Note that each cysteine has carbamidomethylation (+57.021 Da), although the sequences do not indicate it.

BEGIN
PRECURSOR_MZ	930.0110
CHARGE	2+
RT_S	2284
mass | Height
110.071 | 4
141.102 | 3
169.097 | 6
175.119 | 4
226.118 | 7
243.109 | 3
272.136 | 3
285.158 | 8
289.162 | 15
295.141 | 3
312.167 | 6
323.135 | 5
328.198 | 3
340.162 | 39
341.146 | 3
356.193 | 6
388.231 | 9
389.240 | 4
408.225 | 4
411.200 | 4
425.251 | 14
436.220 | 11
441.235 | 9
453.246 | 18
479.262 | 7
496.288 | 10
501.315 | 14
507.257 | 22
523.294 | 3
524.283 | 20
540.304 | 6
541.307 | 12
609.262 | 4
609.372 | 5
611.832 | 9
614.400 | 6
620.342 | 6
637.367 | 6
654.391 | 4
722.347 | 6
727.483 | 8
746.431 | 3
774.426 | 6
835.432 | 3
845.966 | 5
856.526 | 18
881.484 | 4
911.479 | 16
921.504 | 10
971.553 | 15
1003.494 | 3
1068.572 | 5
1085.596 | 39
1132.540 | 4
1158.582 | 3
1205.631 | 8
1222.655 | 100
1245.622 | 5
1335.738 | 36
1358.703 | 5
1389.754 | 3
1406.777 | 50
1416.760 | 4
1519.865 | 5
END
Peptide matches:
1. PAGNIAIHNDELILVGGR - 0.99
Precursor mass error: +0.7 ppm
Bonds covered: 16 of 17
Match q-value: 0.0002
Observed mass: 1858.007 Da
Stretches of unproven order: none
Peaks accounted for:
110.071: H immonium
141.102: a2
169.097: b2
175.119: y1
226.118: b3
243.109: AGN internal
272.136: y3-NH3
285.158: GNI internal
289.162: y3
312.167: a4
323.135: b4-NH3
340.162: b4
356.193: AGNI internal
388.231: y4
425.251: a5
436.220: b5-NH3
453.246: b5
496.288: a6
501.315: y5
507.257: b6-NH3
524.283: b6
609.372: a7
611.832: y11^2
614.400: y6
620.342: b7-NH3
637.367: b7
727.483: y7
746.431: a8
774.426: b8
845.966: y16^2
856.526: y8
881.484: y17^2
921.504: precursor-NH3^2
971.553: y9
1003.494: b10
1068.572: y10-NH3
1085.596: y10
1132.540: b11
1205.631: y11-NH3
1222.655: y11
1245.622: b12
1335.738: y12
1358.703: b13
1389.754: y13-NH3
1406.777: y13
1519.865: y14

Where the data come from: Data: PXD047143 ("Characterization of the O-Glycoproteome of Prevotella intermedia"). The material is from Prevotella intermedia ATCC 25611 = DSM 20706. Sample conditions: strain: ATCC 25611. Cleavage enzyme: trypsin. The instrument used was Orbitrap Fusion Lumos.